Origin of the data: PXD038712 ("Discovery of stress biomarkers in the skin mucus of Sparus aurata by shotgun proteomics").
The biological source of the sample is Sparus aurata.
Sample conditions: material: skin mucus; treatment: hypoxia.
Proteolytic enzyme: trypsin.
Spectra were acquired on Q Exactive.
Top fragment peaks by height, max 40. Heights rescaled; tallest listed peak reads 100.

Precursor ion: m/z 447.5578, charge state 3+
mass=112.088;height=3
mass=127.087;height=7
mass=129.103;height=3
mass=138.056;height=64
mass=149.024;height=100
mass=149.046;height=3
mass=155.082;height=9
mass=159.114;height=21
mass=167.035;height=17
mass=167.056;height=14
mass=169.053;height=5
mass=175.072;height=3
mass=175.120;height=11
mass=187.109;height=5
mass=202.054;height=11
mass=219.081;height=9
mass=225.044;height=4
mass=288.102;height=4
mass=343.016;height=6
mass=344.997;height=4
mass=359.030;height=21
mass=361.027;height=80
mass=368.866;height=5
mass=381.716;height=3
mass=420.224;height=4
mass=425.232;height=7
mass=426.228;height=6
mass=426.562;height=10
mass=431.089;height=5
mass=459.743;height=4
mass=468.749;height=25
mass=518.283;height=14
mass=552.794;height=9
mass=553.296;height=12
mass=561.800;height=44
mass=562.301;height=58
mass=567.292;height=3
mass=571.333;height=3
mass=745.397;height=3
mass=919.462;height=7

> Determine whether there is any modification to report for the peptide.
Yes, list oxidation on M2.

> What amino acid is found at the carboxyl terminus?
It is arginine (R).

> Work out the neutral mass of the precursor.
1339.652 Da, i.e. (m/z − 1.00728) × 3.

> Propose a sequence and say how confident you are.
  AM(ox)SVSSSSSGIRR [near certain]

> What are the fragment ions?
112.088 imm. R-NH3, 155.082 b2-CH4SO, 175.120 y1, 219.081 b2, 288.102 b3-H2O, 381.716 y7(2+), 425.232 y8(2+), 426.228 p-CH4SO(3+), 459.743 y9-H2O(2+), 468.749 y9(2+), 518.283 y10(2+), 552.794 y11-H2O(2+), 553.296 y11-H2O(2+) M+1, 561.800 y11(2+), 562.301 y11(2+) M+1, 571.333 y5-NH3, 745.397 y7-NH3, 919.462 y9-NH3

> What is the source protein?
Keratin 4 (LOC115583917, A0A671XAX9), residues 8 to 20.

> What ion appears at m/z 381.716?
The ion at m/z 381.716 is y7(2+), corresponding to the last 7 residues (SSSGIRR), charge 2+.